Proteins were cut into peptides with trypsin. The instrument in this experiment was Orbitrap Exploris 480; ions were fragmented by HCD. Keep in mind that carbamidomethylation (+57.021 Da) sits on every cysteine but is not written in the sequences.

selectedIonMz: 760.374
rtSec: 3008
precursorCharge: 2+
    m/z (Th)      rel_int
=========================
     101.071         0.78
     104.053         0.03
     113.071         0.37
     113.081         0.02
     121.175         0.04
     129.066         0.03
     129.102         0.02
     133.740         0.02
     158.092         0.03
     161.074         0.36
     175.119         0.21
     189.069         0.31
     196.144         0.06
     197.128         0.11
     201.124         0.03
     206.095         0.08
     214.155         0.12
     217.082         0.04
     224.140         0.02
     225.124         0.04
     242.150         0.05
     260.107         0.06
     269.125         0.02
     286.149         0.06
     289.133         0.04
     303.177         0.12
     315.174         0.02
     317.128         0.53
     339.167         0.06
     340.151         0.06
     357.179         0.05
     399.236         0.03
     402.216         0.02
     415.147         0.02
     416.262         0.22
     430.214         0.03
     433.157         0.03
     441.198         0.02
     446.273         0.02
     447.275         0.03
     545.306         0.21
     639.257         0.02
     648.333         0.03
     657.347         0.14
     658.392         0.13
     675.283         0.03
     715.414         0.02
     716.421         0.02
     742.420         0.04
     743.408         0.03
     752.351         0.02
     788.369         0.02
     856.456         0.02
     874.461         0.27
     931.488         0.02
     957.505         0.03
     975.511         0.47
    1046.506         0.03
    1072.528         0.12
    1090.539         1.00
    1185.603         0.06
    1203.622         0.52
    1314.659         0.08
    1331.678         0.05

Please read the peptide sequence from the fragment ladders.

Taking the precursor at m/z 760.374 with its charge of 2+, we get a neutral mass of 1518.733 Da.

Take water plus a proton (19.018) as the start and read the y series from the C-terminus:
y1 175.119: +156.101 = R
y2 303.177: +128.058 = Q
y3 416.262: +113.085 = L/I
y4 545.306: +129.044 = E
y5 658.392: +113.086 = L/I
y7 874.461: +216.069 = a gap, perhaps D + T, or E + S
y8 975.511: +101.050 = T
y9 1090.539: +115.028 = D
y10 1203.622: +113.083 = L/I
y11 1331.678: +128.056 = Q
Last y ion to MH+: 188.06 = a gap, perhaps G + M, or S + T

Here is the b series, read from the N-terminus and starting from a proton (1.007):
b2 189.069: +188.062 = a gap, perhaps G + M, or S + T
b3 317.128: +128.059 = Q
b4 430.214: +113.086 = L/I

Combined: <gap 188.062>QLDT<gap 216.069>LELQR. These steps give only the mass of each gap. Read L as L or I.

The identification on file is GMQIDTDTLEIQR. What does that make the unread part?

GM weighs 188.062, for the gap of 188.062.
DT weighs 216.075, for the gap of 216.069.
Peptide mass: 1518.735 Da (calculated).

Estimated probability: 99%
Peak identities:
101.071	imm Q
104.053	imm M
158.092	y1-NH3+
161.074	a2+
175.119	y1+
189.069	b2+
214.155	int. QI-CO
217.082	int. DT
242.150	int. QI
260.107	int. MQ
286.149	y2-NH3+
289.133	a3+
303.177	y2+
317.128	b3+
357.179	int. QID
399.236	y3-NH3+
402.216	a4+
416.262	y3+
430.214	b4+
433.157	int. DTDT
545.306	y4+
658.392	y5+
856.456	y7-H2O+
874.461	y7+
957.505	y8-H2O+
975.511	y8+
1072.528	y9-H2O+
1090.539	y9+
1185.603	y10-H2O+
1203.622	y10+
1314.659	y11-NH3+
1331.678	y11+